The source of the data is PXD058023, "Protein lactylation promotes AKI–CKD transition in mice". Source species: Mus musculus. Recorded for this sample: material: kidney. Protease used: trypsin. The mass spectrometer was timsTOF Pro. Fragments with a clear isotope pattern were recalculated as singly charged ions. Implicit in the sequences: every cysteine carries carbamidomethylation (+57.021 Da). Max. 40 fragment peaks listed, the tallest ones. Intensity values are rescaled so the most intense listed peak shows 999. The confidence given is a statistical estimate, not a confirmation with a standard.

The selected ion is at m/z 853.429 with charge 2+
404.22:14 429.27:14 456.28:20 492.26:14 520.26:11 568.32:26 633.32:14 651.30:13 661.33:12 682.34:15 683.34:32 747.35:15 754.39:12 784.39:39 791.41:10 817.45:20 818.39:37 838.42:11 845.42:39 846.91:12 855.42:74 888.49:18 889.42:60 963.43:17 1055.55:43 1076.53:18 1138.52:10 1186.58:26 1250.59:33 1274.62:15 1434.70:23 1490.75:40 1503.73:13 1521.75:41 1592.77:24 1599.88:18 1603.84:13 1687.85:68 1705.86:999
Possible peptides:
  LCVFM[Oxidation]GK[Butyryl]TDPQAPR	0.40
Neutral mass: 1704.843 Da
Peak assignments: y5 (568.32) | y6 (683.34) | y7 (784.39) | y10 (1186.58) | y13 (1592.77) | b4 (520.26) | b9 (1138.52) | b12 (1434.70) | a4 (492.26)